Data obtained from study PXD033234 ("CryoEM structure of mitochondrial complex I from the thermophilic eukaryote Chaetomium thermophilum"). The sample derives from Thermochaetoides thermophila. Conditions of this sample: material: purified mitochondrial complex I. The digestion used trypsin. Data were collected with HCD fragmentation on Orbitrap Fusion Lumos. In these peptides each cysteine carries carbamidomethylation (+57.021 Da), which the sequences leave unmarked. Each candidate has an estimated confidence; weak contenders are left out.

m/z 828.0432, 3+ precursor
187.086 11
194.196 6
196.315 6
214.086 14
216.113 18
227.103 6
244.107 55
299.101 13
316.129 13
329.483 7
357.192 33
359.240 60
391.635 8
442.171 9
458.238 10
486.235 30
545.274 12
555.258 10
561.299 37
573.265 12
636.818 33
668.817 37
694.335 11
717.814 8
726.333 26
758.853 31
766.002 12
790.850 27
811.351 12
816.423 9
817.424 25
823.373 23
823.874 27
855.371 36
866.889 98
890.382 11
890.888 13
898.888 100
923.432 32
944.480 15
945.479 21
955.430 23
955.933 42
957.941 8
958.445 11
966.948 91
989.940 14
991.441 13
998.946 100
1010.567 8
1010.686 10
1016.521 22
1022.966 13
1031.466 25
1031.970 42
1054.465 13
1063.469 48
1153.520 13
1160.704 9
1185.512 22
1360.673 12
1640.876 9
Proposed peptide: LGWESLSEEDSNM[Oxidation]GVRDSDIAR
Posterior probability: 0.90
Runners-up: none
PTMs: oxidation on M13; Formula: C101H160N30O41S; Calculated monoisotopic mass: 2481.1078 Da; Mass error: -0.0 ppm; Explained intensity: 76%; Residues whose order the peaks leave open: L1-W3, S11-D17, S18-D19, I20-R22
Labelled peaks:
187.086 11 none
194.196 6 none
196.315 6 none
214.086 14 none
216.113 18 internal GW-CO
227.103 6 none
244.107 55 internal GW
299.101 13 none
316.129 13 internal WE
329.483 7 none
357.192 33 b3
359.240 60 y3
391.635 8 none
442.171 9 none
458.238 10 a4
486.235 30 b4
545.274 12 a5
555.258 10 b5-H2O
561.299 37 y5
573.265 12 b5
636.818 33 y12-CH4SO 2+
668.817 37 y12 2+
694.335 11 y13-CH4SO 2+
717.814 8 y13-NH3 2+
726.333 26 y13 2+
758.853 31 y14-CH4SO 2+
766.002 12 none
790.850 27 y14 2+
811.351 12 none
816.423 9 none
817.424 25 none
823.373 23 y15-CH4SO 2+
823.874 27 y15-CH4SO 2+ 13C
855.371 36 y15 2+
866.889 98 y16-CH4SO 2+
890.382 11 y16-NH3 2+
890.888 13 y16-NH3 2+ 13C
898.888 100 y16 2+
923.432 32 y17-CH4SO 2+
944.480 15 none
945.479 21 none
955.430 23 y17 2+
955.933 42 y17 2+ 13C
957.941 8 none
958.445 11 none
966.948 91 y18-CH4SO 2+
989.940 14 y18-H2O 2+
991.441 13 none
998.946 100 y18 2+
1010.567 8 none
1010.686 10 none
1016.521 22 none
1022.966 13 none
1031.466 25 b9
1031.970 42 none
1054.465 13 y19-H2O 2+
1063.469 48 y19 2+
1153.520 13 none
1160.704 9 none
1185.512 22 none
1360.673 12 none
1640.876 9 none